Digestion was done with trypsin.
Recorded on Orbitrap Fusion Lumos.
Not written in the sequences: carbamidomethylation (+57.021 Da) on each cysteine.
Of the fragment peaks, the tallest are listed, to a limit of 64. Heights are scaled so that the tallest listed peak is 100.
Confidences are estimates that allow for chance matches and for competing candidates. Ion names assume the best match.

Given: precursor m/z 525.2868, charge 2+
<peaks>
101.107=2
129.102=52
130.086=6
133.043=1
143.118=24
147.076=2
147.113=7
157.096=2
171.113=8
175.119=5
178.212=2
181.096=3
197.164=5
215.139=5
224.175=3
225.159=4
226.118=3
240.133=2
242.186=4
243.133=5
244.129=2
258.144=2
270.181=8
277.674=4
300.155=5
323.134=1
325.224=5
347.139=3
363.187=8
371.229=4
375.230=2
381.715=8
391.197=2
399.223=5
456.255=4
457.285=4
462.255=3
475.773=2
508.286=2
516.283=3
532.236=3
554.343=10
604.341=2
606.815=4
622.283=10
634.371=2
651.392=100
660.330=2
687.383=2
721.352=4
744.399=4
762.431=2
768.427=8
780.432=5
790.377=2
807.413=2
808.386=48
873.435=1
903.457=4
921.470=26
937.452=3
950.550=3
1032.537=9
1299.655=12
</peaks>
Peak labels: 101.107 -> a1, 129.102 -> y1-H2O, 130.086 -> y1-NH3, 133.043 -> imm(C(cam)), 147.113 -> y1, 224.175 -> b2-H2O, 225.159 -> b2-NH3, 242.186 -> b2, 258.144 -> y2-H2O, 347.139 -> internal SVC, 363.187 -> y3, 462.255 -> y4, 516.283 -> p-H2O²⁺, 622.283 -> y5, 687.383 -> b6, 721.352 -> y6, 790.377 -> y7-H2O, 808.386 -> y7, 903.457 -> b8, 921.470 -> y8
Proposed sequence: KLSVCVSEK
Probability correct: 0.99
Formula: C44H80N12O15S; Matched intensity: 40%; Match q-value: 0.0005; Neutral mass: 1048.559 Da